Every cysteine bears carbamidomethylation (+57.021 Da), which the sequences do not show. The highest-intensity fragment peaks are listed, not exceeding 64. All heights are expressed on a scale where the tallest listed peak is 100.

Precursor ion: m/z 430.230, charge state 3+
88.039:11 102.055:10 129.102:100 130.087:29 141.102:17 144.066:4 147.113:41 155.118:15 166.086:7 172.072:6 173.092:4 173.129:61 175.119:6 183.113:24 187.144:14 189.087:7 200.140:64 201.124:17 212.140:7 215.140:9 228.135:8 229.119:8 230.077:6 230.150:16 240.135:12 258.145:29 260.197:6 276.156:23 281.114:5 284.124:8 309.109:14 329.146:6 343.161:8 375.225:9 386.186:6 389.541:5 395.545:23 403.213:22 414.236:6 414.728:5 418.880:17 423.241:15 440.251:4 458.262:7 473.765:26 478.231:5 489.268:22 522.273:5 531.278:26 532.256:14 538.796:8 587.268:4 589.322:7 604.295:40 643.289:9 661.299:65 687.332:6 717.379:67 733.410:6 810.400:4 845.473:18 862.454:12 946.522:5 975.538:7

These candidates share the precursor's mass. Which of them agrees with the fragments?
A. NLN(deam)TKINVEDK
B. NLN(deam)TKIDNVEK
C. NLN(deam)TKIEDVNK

The answer is B. Matched ions (b and y): 10 for A, 13 for B and 10 for C.

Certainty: 85%
Other contenders: N(deam)LNTKIDNVEK, 10%
Peak labels under the best match:
88.039 → imm(D)
102.055 → imm(E)
129.102 → y_1-H2O
130.087 → y_1-NH3
147.113 → y_1
200.140 → a_2
201.124 → internal LN(deam)-CO
212.140 → internal TK-H2O
228.135 → b_2
229.119 → internal LN(deam)
230.077 → internal DN
230.150 → internal TK
258.145 → y_2-H2O
276.156 → y_2
329.146 → internal DNV
343.161 → b_3
375.225 → y_3
414.236 → y_7-H2O++
414.728 → y_7-NH3++
423.241 → y_7++
458.262 → internal LN(deam)TK
473.765 → y_8++
489.268 → y_4
522.273 → y_9-H2O++
531.278 → y_9++
587.268 → y_5-NH3
604.295 → y_5
717.379 → y_6
845.473 → y_7
946.522 → y_8